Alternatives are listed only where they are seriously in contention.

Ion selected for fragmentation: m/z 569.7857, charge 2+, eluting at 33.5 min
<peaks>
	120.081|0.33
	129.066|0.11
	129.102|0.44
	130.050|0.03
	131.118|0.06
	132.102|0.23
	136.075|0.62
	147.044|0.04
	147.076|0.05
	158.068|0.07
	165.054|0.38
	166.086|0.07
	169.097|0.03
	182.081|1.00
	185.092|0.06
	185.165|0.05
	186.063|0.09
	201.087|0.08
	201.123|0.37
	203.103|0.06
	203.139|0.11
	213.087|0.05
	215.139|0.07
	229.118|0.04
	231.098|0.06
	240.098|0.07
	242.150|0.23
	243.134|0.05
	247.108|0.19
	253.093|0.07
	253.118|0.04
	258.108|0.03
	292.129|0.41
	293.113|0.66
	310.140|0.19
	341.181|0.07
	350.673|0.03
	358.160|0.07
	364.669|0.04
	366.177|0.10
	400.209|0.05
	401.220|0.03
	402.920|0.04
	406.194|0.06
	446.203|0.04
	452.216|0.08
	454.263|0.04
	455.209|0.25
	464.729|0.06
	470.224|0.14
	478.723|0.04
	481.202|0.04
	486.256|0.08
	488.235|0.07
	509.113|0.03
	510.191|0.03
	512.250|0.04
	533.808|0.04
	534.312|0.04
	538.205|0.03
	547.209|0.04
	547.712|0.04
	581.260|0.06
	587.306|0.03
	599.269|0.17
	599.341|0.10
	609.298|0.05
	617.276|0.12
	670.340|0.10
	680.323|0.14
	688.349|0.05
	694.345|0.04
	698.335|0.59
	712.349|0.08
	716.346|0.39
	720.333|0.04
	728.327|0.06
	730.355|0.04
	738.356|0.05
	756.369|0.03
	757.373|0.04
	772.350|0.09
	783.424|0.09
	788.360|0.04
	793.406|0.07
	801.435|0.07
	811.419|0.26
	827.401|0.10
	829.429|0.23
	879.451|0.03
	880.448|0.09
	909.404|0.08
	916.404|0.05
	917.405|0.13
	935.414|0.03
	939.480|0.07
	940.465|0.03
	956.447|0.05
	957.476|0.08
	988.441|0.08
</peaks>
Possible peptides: {"ETKEEVLQY": 0.99}
Modifications: none; Calculated mass: 1137.5554 Da; Precursor error: +1.3 ppm; From protein: Amyloid beta precursor like protein 2 (APLP2, Q06481); Protein positions: 82-90; Protein's organism: Homo sapiens; Neutral mass: 1137.557 Da; Order not fixed by the main ion series: E1-T2, K3-E4
Matched peaks: 182.081 y1 | 310.140 y2 | 231.098 b2 | 488.235 b4 | 617.276 b5 | 716.346 b6 | 829.429 b7 | 292.129 y2-H2O | 293.113 y2-NH3 | 406.194 y3-NH3 | 213.087 b2-H2O | 341.181 b3-H2O | 470.224 b4-H2O | 599.269 b5-H2O | 698.335 b6-H2O | 811.419 b7-H2O | 939.480 b8-H2O | 940.465 b8-NH3 | 203.103 a2 | 688.349 a6 | 801.435 a7 | 201.123 int. EV-CO | 229.118 int. EV | 242.150 int. LQ | 358.160 int. EEV | 486.256 int. KEEV | 136.075 imm. Y

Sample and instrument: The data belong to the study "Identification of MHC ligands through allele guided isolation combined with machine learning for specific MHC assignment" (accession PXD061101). Material from Homo sapiens was analysed. The study tests how the acetonitrile concentration used to elute MHC class I ligands from C18 cartridges changes which ligands are recovered, including modified peptides and allele-specific ligands. Immunoprecipitated MHC eluates from one cell line lysate were split and eluted with 5%, 20%, 35%, 50% acetonitrile or a sequential mix. The data also support a new MHC class I ligand prediction algorithm. W6/32 immunoprecipitation of MHC class I from CHAPS lysates, TFA elution, split onto C18 Sep-Pak with 5/20/35/50% ACN or sequential elution, C18 desalting; nanoLC (EASY-nLC 1200, C18-AQ, 44 min) on Orbitrap Exploris 480 / Q Exactive, DDA. Experimental condition: strain: LP-1; material: cell line MHC class I immunopeptides; extract: 50% acetonitrile C18 elution. The peptides were analyzed without enzymatic digestion. Fragmentation was done with HCD.